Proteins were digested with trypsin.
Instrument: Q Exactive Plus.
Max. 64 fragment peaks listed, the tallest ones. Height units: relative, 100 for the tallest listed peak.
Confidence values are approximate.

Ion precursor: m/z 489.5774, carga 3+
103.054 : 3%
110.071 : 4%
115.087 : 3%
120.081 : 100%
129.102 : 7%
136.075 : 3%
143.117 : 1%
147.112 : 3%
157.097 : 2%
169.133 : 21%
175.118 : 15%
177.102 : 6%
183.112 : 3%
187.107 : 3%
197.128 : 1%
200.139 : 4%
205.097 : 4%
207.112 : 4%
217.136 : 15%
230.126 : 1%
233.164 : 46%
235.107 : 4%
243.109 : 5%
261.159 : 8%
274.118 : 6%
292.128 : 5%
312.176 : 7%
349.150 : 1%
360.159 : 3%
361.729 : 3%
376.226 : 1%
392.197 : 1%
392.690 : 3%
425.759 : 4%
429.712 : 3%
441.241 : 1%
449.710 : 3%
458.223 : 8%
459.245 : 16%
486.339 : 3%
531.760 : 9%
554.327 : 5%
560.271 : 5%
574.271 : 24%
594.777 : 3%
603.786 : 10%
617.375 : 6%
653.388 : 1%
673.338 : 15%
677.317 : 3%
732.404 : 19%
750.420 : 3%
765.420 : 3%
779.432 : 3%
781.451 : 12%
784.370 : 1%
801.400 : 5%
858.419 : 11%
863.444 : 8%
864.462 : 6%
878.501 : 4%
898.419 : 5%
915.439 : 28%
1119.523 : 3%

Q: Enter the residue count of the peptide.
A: Peptide length = 13 residues.

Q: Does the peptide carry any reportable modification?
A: None.

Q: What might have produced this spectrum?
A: LFSGFGGQVDFHR
Est. probability: 99%

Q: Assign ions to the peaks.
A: 175.118 -> y1; 312.176 -> y2; 459.245 -> y3; 230.126 -> y3^2+; 574.271 -> y4; 673.338 -> y5; 801.400 -> y6; 858.419 -> y7; 429.712 -> y7^2+; 915.439 -> y8; 458.223 -> y8^2+; 531.760 -> y9^2+; 1119.523 -> y10; 560.271 -> y10^2+; 603.786 -> y11^2+; 677.317 -> y12^2+; 261.159 -> b2; 784.370 -> y6-NH3; 392.197 -> y6-H2O^2+; 392.690 -> y6-NH3^2+; 898.419 -> y8-NH3; 449.710 -> y8-NH3^2+; 594.777 -> y11-H2O^2+; 233.164 -> a2; 177.102 -> internal-GF-CO; 205.097 -> internal-GF; 207.112 -> internal-FS-CO; 235.107 -> internal-FS; 243.109 -> internal-GGQ; 274.118 -> internal-FSG-H2O; 292.128 -> internal-FSG; 349.150 -> internal-SGFG; 110.071 -> Imm-H; 120.081 -> Imm-F

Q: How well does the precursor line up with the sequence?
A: Since the calculated m/z is 489.5774, the error works out to +0.1 ppm.

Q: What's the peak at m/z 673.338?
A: The m/z 673.338 peak is y5, meaning the last 5 residues (VDFHR), charge 1+.

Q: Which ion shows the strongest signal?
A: m/z 120.081 is assigned as Imm-F, that is, the immonium ion of phenylalanine.

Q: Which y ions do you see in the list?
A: y1, y2, y3, y4, y5, y6, y7, y8, y9, y10, y11 and y12.